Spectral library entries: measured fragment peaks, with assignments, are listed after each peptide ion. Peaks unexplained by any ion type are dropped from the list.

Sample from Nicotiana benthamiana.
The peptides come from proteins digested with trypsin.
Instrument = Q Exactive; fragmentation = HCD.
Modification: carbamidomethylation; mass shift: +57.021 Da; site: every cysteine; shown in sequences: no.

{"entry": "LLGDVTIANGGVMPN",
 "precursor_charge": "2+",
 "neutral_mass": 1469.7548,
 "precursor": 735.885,
 "mz": [171.113,199.180,213.087,227.175,229.099,230.113,328.160,361.153,399.226,498.294,581.330,599.341,694.415,712.432,880.470,993.541,994.527,1011.546,1092.602,1093.584,1110.603],
 "intensity": [24,27,117,20,17,999,16,118,29,18,49,39,33,22,15,18,31,29,22,24,25],
 "label": ["int. LG","a2+","y2-NH3+","b2+","int. MP","y2+","int. NGGV","y3+","b4+","b5+","b6-H2O+","b6+","b7-H2O+","b7+","b9-NH3+","b11-H2O+","b11-NH3+","b11+","b12-H2O+","b12-NH3+","b12+"]}
Certainty: firm

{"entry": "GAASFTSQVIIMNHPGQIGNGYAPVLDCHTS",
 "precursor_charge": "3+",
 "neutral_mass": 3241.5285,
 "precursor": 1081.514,
 "mz": [200.103,287.134,310.212,344.157,416.194,504.185,619.212,732.301,831.399,849.409,928.417,999.456,1084.471,1141.027,1197.574,1198.074,1247.109,1302.629,1303.616,1312.672,1354.647,1390.622,1405.172,1785.833],
 "intensity": [371,281,289,254,259,393,290,254,267,259,999,287,343,507,426,792,383,328,424,417,429,336,540,730],
 "label": ["b3+","b4+","int. PVL","y3+","y7++","y4+","y5+","y6+","b9-H2O+","b9+","y8+","y9+","y20++","y21++","y22++","b24-NH3++","y23++","b13-H2O+","b13-NH3+","b26++","y25++","y13+","y26++","y17+"]}
Certainty: firm

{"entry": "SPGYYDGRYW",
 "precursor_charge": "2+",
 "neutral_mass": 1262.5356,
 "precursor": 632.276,
 "mz": [155.081,157.097,159.092,185.092,205.097,224.103,242.113,318.144,377.181,405.177,492.220,581.282,588.758,696.308,859.372,1022.434,1079.457,1176.508],
 "intensity": [166,412,46,281,35,120,423,103,283,86,43,550,261,427,922,356,999,38],
 "label": ["int. PG","a2+","immonium W","b2+","y1+","b3-H2O+","b3+","int. PGY","a4+","b4+","int. YDGR","y4+","y9++","y5+","y6+","y7+","y8+","y9+"]}
Certainty: firm

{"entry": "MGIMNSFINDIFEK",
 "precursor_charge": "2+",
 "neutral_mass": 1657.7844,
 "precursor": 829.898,
 "mz": [189.069,201.123,228.134,229.117,246.090,258.145,274.157,276.155,302.152,343.160,423.223,490.226,536.308,651.336,765.377,878.459,1025.528,1112.559,1208.591,1209.576,1226.603,1340.620,1357.644,1527.753],
 "intensity": [518,77,123,99,139,102,121,137,999,205,414,105,210,196,633,571,549,731,93,197,877,183,651,88],
 "label": ["b2+","int. DI-CO","int. IN","int. DI","int. MN","y2-H2O+","a3+","y2+","b3+","int. IND","y3+","int. FIND","y4+","y5+","y6+","y7+","y8+","y9+","y10-H2O+","y10-NH3+","y10+","y11-NH3+","y11+","y13+"]}
Certainty: firm

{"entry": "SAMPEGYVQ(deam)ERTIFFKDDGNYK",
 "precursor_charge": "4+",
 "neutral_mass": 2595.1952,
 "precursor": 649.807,
 "mz": [159.076,199.107,215.138,227.101,284.122,290.115,310.174,447.185,481.238,544.937,567.264,577.527,577.777,596.264,694.339,711.290,737.348,769.701,813.378,816.901,839.385,881.423,930.956,986.452,1012.490,1031.994,1032.488,1041.000,1096.520,1105.520,1133.524,1154.050],
 "intensity": [318,447,115,355,137,72,125,96,224,59,48,361,469,165,216,262,138,999,64,97,138,168,242,121,94,70,149,749,115,517,119,73],
 "label": ["b2+","int. PE-CO","int. TI","int. PE","int. PEG","b3+","y2+","int. PEGY","y4+","y13+++","y9++","y19++++","y19++++ isotope","y5+","y17+++","y6+","y18+++","y19+++","y20+++","y13++","y7+","y14++","y15++","y8+","y16++","y17-H2O++","y17-NH3++","y17++","y18-H2O++","y18++","y9+","y19++"]}
Certainty: good